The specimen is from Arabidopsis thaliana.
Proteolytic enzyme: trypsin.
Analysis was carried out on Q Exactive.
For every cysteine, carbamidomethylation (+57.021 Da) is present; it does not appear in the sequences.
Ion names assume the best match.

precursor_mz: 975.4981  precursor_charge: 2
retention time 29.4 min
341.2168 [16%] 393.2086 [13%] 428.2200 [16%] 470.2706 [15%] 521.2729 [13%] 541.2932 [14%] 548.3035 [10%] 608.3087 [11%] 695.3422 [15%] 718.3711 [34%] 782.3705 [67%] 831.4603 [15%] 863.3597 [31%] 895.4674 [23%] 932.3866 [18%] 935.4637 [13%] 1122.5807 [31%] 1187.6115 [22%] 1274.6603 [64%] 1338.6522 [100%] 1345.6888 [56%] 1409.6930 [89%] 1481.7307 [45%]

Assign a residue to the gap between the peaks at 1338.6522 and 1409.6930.
A residue mass of 71.0371, that of alanine (A), matches the observed gap of 71.0408.

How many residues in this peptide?
18 residues long.

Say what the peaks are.
y4 (521.2729), y5 (608.3087), y6 (695.3422), y7 (782.3705), y8 (895.4674), y10 (1122.5807), y12 (1338.6522), y13 (1409.6930), b3 (341.2168), b5 (541.2932), y7-CH4SO (718.3711), y8-CH4SO (831.4603), y12-CH4SO (1274.6603), y13-CH4SO (1345.6888)

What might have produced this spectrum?
- LLNEAASENLISSSQM[Oxidation]VK 99%

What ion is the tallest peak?
The peak at m/z 1338.6522 is the ion y12, which here means the last 12 residues (SENLISSSQMVK), charge 1+.

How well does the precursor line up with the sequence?
The error is +2.1 ppm, given a calculated m/z of 975.4961.

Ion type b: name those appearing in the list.
b3 and b5.